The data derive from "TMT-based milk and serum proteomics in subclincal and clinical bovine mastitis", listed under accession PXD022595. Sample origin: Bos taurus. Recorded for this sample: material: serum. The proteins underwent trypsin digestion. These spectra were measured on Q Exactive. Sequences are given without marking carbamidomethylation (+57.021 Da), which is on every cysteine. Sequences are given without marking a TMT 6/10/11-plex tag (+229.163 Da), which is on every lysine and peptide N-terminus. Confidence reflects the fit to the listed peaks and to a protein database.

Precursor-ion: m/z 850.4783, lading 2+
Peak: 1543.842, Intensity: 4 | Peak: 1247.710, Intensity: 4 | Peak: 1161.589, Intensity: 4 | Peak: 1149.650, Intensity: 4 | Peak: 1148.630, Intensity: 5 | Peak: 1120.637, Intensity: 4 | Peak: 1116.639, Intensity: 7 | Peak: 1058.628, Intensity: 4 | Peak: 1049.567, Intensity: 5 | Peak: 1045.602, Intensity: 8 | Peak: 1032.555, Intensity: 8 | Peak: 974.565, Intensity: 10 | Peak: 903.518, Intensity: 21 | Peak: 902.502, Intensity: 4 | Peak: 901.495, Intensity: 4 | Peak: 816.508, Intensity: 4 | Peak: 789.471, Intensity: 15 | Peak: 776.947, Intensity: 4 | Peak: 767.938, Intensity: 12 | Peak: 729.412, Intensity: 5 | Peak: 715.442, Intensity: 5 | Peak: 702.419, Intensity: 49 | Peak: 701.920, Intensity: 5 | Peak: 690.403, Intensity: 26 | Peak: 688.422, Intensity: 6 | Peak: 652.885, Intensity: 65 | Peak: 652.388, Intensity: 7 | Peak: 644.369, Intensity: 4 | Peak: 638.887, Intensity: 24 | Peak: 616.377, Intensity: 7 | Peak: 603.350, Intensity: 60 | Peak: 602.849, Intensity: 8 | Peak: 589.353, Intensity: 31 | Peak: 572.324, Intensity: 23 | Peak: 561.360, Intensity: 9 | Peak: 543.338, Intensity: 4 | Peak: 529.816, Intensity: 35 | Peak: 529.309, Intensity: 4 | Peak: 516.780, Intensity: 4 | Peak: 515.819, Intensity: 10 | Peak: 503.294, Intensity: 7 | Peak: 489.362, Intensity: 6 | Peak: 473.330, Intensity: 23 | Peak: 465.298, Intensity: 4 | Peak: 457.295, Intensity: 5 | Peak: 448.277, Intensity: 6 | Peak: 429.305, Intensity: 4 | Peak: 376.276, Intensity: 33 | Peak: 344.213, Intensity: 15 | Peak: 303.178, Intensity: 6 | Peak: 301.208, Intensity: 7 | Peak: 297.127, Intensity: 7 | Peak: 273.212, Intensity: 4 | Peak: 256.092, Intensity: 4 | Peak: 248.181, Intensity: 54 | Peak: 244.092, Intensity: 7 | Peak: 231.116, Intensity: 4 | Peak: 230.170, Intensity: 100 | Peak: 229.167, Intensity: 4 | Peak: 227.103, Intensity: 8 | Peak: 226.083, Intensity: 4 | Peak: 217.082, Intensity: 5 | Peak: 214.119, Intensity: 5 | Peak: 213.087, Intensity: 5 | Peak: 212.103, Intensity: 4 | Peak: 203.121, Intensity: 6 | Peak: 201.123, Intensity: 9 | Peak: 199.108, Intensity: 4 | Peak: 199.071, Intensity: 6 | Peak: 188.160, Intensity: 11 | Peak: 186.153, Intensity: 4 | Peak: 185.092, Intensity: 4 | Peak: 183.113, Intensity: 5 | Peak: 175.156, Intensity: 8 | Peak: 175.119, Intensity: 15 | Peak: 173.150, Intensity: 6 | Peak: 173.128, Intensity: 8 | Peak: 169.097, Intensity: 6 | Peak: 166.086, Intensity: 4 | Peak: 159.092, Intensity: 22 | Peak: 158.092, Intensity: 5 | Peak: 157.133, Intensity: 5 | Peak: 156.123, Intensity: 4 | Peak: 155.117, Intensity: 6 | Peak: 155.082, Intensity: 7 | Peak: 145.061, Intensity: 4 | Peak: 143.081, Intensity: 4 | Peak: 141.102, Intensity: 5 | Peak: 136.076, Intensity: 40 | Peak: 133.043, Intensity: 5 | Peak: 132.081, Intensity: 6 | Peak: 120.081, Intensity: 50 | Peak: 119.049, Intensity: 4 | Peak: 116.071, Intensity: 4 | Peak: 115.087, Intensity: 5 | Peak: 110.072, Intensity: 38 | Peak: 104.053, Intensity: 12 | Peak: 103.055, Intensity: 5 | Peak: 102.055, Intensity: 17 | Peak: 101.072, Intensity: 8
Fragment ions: 102.06 [imm E], 104.05 [imm M], 120.08 [imm F], 166.09 [y1], 230.17 [whole tag], 297.13 [y2], 344.21 [b1], 429.31 [a2], 457.30 [b2], 529.82 [b5++], 572.32 [b3], 603.35 [b6++], 644.37 [b7-NH3++], 652.89 [b7++], 702.42 [b8++], 767.94 [b9++], 1058.63 [b5]
Proposed peptide: NIDKEFVVMF
Conf.: 99%
Molecular formula: C74[13C]8H128N14[15N]2O20S; Precursor mass error: -0.0 ppm; Intensity explained: 39%; Organism: Bos taurus; Precursor neutral mass: 1698.942 Da; Termini: one end was not made by the enzyme; Order not fixed by the main ion series: K4-E5